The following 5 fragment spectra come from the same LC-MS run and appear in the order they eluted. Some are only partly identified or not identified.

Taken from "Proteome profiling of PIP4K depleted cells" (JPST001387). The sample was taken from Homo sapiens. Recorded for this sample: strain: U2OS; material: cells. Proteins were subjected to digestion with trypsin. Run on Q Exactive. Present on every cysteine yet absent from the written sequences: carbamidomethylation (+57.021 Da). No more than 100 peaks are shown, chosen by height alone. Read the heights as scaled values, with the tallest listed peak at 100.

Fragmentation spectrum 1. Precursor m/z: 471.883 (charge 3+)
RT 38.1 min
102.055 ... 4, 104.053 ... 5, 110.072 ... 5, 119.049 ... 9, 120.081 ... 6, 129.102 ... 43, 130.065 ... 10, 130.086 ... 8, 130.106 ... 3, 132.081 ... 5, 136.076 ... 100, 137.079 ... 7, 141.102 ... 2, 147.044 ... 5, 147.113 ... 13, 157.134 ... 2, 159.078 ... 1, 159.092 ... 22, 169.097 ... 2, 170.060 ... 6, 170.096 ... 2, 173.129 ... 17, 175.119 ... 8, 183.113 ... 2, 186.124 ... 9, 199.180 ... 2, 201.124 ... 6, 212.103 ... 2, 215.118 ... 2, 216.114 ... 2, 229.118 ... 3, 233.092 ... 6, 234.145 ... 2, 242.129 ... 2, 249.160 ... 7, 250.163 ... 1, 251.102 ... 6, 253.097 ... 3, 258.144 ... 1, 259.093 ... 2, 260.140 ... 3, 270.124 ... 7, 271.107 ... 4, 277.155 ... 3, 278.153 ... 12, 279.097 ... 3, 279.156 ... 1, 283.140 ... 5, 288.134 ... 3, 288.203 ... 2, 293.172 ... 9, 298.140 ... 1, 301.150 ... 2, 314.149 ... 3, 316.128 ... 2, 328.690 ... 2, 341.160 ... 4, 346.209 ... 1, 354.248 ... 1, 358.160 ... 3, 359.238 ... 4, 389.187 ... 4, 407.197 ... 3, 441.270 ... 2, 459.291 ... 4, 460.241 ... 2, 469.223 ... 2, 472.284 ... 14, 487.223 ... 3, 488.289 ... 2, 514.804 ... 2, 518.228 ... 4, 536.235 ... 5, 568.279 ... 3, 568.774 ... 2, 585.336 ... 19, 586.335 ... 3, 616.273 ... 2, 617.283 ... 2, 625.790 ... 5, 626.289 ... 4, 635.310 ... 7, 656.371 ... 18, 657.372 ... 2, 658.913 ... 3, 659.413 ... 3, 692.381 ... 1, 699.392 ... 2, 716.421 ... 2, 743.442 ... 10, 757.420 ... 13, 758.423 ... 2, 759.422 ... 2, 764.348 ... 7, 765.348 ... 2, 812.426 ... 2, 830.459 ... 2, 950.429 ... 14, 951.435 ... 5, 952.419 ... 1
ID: YDGKWEVEEMK
Conf.: 99%
Modified residues: none; Cleavages seen: 9 of 10; Neutral mass: 1412.627 Da
Peak identities: 102.055: immonium E, 104.053: immonium M, 129.102: y1-H2O, 130.086: y1-NH3, 130.106: y1-H2O M+1, 136.076: immonium Y, 137.079: immonium Y M+1, 147.113: y1, 159.092: immonium W, 186.124: int GK, 201.124: int EV-CO, 229.118: int EV, 251.102: a2, 259.093: int EE, 278.153: y2, 279.097: b2, 279.156: y2 M+1, 288.134: int WE-CO, 301.150: int DGK, 316.128: int WE, 358.160: int EVE, 389.187: y3-H2O, 407.197: y3, 518.228: y4-H2O, 536.235: y4, 568.279: y9(2+), 617.283: y10-NH3(2+), 625.790: y10(2+), 626.289: y10(2+) M+1, 635.310: y5, 764.348: y6, 765.348: y6 M+1, 950.429: y7, 951.435: y7 M+1

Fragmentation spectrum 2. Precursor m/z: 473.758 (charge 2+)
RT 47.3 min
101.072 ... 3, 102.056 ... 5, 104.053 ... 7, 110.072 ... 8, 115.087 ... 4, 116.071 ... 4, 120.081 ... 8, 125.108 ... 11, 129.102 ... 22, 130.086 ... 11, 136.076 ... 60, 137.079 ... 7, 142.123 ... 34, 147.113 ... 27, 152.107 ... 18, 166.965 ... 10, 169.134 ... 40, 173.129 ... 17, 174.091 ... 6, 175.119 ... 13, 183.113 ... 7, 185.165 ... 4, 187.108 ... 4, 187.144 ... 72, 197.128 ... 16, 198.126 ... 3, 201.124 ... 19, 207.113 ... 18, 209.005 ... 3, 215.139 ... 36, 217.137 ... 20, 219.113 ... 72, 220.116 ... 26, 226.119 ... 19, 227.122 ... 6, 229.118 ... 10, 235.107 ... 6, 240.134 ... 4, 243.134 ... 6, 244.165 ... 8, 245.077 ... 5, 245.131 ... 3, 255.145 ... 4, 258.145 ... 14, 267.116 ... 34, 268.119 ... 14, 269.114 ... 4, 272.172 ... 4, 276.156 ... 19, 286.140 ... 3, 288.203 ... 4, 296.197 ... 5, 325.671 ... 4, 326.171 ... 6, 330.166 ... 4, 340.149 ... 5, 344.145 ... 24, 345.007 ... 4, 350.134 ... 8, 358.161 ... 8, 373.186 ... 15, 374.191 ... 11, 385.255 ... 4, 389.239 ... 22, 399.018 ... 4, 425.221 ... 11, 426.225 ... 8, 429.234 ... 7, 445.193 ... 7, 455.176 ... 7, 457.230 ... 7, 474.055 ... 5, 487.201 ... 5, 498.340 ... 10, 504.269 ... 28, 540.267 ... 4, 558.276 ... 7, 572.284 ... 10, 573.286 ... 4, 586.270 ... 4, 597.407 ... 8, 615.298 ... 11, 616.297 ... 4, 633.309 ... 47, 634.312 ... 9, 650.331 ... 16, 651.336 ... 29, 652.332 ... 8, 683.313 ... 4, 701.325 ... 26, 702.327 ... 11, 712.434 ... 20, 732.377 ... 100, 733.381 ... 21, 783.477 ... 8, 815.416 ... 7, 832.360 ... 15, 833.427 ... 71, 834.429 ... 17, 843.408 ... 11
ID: LTVEDLEK
Conf.: 99%
Modified residues: none; Cleavages seen: 7 of 7; Neutral mass: 945.501 Da
Peak identities: 102.056: immonium E, 129.102: y1-H2O, 130.086: y1-NH3, 147.113: y1, 187.144: a2, 197.128: b2-H2O, 215.139: b2, 258.145: y2-H2O, 276.156: y2, 296.197: b3-H2O, 330.166: int TVE, 340.149: int EDL-H2O, 344.145: int VED, 358.161: int EDL, 389.239: y3, 445.193: int TVED, 457.230: int VEDL, 487.201: int EDLE, 504.269: y4, 540.267: b5-H2O, 558.276: b5, 615.298: y5-H2O, 616.297: y5-H2O M+1, 633.309: y5, 634.312: y5 M+1, 732.377: y6, 733.381: y6 M+1, 815.416: y7-H2O, 833.427: y7, 834.429: y7 M+1

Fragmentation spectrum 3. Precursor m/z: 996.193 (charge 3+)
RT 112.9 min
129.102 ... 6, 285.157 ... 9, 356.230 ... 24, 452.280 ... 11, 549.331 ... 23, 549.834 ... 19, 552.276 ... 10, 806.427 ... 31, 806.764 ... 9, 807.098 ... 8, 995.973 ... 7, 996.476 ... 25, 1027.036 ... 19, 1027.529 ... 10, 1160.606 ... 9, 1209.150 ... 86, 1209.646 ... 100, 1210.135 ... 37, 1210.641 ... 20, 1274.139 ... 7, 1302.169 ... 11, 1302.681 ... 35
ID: GGLGVGEPGPLGGGGSGGPQMGLPPPPPALRPR
Conf.: 60%
Neutral mass: 2985.557 Da
Peak identities: 285.157: b4, 452.280: y8(2+), 549.331: y10(2+), 549.834: y10(2+) M+1, 552.276: b7-H2O, 1027.036: y22(2+), 1027.529: y22(2+) M+1, 1160.606: y25(2+), 1209.150: y26(2+), 1209.646: y26(2+) M+1, 1302.169: y28(2+)

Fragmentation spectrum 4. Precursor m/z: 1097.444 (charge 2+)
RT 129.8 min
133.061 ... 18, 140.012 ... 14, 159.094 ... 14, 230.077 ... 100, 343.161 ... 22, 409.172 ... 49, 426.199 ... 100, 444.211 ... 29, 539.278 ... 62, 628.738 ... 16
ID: DNLTLWTSDQQDDDGGEGNN
Conf.: 60%
Neutral mass: 2192.873 Da
Peak identities: 133.061: y1, 159.094: immonium W, 230.077: b2, 343.161: b3, 426.199: b4-H2O, 444.211: b4, 539.278: b5-H2O

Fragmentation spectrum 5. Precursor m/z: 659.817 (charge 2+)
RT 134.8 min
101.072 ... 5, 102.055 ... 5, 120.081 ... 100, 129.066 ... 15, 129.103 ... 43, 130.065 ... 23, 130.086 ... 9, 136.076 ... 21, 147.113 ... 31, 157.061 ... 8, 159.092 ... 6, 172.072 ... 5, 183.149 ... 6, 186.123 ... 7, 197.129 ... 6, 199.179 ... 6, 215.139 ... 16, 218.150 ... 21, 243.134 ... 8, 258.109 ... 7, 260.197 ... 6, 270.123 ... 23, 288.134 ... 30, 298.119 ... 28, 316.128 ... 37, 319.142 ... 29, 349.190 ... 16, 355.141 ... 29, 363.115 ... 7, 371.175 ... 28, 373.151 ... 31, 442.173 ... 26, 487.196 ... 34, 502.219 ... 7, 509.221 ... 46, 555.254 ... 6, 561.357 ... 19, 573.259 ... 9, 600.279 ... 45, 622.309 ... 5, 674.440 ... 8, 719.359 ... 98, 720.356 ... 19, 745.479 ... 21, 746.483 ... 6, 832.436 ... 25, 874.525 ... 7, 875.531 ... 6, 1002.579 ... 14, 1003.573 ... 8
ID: [-17.0265]-QGFGNLPICMAK
Conf.: 99%
Modified residues: cyclisation to pyroglutamate on the N-terminus; Cleavages seen: 9 of 11; Neutral mass: 1317.619 Da
Peak identities: 101.072: immonium Q, 120.081: immonium F, 129.103: y1-H2O, 130.086: y1-NH3, 147.113: y1, 172.072: int GN, 218.150: y2, 288.134: a3, 298.119: b3-H2O, 316.128: b3, 319.142: int FGN, 349.190: y3, 355.141: b4-H2O, 363.115: int CMA, 371.175: int PIC, 373.151: b4, 487.196: b5, 509.221: y4, 600.279: b6, 622.309: y5, 719.359: y6, 720.356: y6 M+1, 832.436: y7